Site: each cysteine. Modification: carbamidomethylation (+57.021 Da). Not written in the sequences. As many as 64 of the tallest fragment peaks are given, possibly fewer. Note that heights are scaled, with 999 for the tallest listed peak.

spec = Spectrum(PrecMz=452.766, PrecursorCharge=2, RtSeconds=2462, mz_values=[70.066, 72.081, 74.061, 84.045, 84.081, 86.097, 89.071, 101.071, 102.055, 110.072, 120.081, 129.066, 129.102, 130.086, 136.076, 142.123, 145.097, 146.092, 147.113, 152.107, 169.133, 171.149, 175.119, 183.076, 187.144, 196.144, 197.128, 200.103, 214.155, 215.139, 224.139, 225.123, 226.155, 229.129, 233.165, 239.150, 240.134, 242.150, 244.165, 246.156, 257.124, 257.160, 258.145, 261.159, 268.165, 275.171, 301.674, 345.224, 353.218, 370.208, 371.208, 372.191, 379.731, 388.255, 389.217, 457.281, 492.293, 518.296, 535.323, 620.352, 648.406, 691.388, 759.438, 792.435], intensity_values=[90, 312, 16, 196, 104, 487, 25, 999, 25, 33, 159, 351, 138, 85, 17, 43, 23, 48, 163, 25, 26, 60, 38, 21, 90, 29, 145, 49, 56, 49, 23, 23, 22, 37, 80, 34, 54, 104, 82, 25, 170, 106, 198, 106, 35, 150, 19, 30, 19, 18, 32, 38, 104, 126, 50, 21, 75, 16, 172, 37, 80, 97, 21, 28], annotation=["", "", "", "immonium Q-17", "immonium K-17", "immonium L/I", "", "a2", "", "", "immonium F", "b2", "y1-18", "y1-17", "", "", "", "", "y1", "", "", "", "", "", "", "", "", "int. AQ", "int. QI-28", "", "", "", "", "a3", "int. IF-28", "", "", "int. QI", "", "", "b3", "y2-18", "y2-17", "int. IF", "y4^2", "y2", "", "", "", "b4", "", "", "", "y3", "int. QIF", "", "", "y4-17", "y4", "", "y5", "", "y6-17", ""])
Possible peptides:
1. GAQIFIQK (99%)
Modifications: none | Intensity explained: 69% | Bond coverage: 6 of 7

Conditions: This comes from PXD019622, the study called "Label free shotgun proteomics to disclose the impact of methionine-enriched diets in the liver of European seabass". Species of origin: Dicentrarchus labrax. Recorded for this sample: material: liver; time: 85 days of feeding. Digested with trypsin. MS/MS acquired on Q Exactive.